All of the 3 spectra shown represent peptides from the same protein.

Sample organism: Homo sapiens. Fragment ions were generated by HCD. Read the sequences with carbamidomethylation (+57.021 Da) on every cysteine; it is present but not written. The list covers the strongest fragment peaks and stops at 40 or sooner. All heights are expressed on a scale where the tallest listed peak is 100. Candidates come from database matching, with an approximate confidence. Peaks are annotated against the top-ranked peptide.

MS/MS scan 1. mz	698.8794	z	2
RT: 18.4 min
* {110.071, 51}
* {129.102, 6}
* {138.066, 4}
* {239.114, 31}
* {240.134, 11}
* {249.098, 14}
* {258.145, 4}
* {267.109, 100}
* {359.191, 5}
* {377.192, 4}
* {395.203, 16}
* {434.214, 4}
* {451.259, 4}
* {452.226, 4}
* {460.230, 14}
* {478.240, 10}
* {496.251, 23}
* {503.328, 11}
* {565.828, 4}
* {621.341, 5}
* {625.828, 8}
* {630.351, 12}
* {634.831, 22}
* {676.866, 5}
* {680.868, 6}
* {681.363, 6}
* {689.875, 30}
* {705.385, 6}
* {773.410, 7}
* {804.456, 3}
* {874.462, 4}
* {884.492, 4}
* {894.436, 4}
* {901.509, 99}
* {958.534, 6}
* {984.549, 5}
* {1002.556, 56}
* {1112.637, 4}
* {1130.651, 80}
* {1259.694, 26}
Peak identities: b2 267.109; y8 901.509; y10 1130.651; y9 1002.556; immonium H 110.071; a2 239.114; precursor-H2O^2 689.875; y11 1259.694; b4 496.251; b3 395.203; b2-H2O 249.098; y11^2 630.351; y4 503.328; int. EK-H2O 240.134; b4-H2O 478.240; b11^2 625.828; y1-H2O 129.102; y6 705.385; int. EKT 359.191; y9-H2O 984.549; y11-H2O^2 621.341; b3-H2O 377.192; y10-H2O 1112.637; b8 894.436; int. EK 258.145; y10^2 565.828; y8^2 451.259; y7 804.456
Interpretation: HEKTPVSDRVTK - 0.99

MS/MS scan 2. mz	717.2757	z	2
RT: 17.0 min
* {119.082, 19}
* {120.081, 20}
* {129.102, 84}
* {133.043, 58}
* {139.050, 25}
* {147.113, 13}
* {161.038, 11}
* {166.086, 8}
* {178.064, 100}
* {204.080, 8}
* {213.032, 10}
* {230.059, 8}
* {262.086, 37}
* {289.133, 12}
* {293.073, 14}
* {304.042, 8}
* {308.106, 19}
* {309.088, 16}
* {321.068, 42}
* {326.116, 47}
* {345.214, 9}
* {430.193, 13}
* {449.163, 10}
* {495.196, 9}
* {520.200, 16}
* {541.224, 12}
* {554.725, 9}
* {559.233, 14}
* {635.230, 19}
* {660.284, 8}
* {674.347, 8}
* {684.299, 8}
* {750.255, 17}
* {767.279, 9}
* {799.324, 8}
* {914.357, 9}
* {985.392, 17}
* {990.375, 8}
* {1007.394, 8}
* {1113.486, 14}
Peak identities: a1 133.043; y2 326.116; b2 321.068; int. TC 262.086; immonium F 120.081; y2-H2O 308.106; b5 635.230; b6 750.255; y8 985.392; b4 520.200; a2 293.073; y9 1113.486; int. KADD 430.193; int. CK 289.133; b3 449.163; b9^2 554.725; b8-H2O^2 495.196; y7 914.357; y1 166.086; y5 684.299; y6 799.324; b8-NH3 990.375; b8 1007.394
Interpretation: CCKADDKETCF - 0.99

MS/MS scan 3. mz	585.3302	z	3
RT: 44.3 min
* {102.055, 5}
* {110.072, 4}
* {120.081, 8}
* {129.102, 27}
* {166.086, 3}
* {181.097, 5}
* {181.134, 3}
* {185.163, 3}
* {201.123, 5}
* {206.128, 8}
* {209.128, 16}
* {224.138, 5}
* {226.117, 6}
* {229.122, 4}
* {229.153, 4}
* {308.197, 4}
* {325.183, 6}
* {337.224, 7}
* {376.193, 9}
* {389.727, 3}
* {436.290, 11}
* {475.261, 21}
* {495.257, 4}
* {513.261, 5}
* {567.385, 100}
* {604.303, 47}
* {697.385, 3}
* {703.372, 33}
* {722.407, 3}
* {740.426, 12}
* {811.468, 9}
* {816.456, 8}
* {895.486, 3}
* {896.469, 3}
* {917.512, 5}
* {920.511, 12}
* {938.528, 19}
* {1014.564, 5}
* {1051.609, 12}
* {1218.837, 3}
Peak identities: y5 604.303; y6 703.372; y4 475.261; b9 938.528; b9-H2O 920.511; b10 1051.609; b7 740.426; b15^2 811.468; y3 376.193; y7 816.456; int. PQ 226.117; int. VPQ 325.183; y9 1014.564; immonium E 102.055; b3-NH3 308.197
Interpretation: KVPQVSTPTLVEVSRN - 0.99

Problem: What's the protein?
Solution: Albumin (ALB, P02768).

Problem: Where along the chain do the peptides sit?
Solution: KVPQVSTPTLVEVSRN (438-453), HEKTPVSDRVTK (488-499), CCKADDKETCF (582-592).

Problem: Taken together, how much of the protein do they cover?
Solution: 39 of 609 amino acid residues (6%).